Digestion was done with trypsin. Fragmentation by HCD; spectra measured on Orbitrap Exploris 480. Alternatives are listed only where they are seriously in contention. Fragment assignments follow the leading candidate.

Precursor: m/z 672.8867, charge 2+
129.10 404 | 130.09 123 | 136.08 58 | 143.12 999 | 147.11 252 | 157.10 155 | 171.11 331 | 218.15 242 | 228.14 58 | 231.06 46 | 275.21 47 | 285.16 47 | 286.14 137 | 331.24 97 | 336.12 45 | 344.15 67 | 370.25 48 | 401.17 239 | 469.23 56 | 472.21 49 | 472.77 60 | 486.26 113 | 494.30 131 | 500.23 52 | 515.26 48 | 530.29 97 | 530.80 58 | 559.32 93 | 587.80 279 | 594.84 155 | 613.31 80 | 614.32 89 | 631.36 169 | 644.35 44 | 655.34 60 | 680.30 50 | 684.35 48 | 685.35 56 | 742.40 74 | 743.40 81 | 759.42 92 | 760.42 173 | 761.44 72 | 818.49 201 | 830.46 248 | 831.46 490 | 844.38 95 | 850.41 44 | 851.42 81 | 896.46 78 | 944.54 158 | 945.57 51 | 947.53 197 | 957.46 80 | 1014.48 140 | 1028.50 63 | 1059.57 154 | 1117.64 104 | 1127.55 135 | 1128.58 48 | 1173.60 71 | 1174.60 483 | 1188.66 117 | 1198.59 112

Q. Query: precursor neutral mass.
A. Subtract 1.00728 from the m/z and multiply the result by 2: 1343.759 Da.

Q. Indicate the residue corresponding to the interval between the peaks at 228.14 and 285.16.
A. Between the peaks lies a gap of 57.02, matching glycine (G), for which the residue mass is 57.02.

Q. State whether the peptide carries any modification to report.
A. None.

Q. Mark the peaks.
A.
129.10,a2
130.09,y1-17
147.11,y1
157.10,b2
228.14,b3
275.21,y2
285.16,b4
559.32,y10^2
594.84,y11^2
818.49,y7
844.38,b9
947.53,y8
957.46,b10
1117.64,y10
1188.66,y11

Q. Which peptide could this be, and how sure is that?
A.
* GVAGLEGMELLKK	0.99

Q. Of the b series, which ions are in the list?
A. b2, b3, b4, b9 and b10.